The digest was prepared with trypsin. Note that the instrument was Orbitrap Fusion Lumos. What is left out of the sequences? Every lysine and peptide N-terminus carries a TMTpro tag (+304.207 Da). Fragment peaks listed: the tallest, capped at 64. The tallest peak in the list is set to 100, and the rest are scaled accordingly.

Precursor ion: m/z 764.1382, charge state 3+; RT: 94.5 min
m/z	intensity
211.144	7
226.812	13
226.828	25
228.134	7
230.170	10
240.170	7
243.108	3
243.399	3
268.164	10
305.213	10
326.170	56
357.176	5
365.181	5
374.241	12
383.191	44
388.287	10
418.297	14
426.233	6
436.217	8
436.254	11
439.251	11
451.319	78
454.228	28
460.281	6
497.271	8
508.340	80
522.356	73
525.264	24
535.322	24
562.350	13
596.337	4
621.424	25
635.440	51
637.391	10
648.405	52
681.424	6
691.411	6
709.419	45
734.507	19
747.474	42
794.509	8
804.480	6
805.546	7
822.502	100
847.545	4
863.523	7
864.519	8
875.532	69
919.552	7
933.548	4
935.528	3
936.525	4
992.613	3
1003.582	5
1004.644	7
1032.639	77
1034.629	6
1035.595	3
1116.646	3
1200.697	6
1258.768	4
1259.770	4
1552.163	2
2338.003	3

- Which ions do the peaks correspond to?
  y1+ +K 451.319
y2+ +A 522.356
y3+ +L 635.440
y4+ +V 734.507
y5+ +A 805.546
y10+ 1258.768
b1+ +I 418.297
b3+ +GS 562.350
b4+ +F 709.419
b5+ +I 822.502
b6+ +P 919.552
b7+ +I 1032.639
b4-H2O+ 691.411
a4+ 681.424
a5+ 794.509
a7+ 1004.644
internal IP 211.144
internal IPG 268.164
internal GIDA 357.176
internal PGID 383.191
internal PGIDA 454.228
internal PGIDAA 525.264
intact tag 305.213
y10+ isotope 1259.770

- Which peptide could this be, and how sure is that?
  #1 IGSFIPIPGIDAAVLAK | very strong
Probably co-isolated: MVIVQPLDLLNQIGKFDAK, 4+, precursor 764.46. Ions: b2+ 535.322, b3+ 648.405, b4+ 747.474, b5+ 875.532, b8+ 1200.697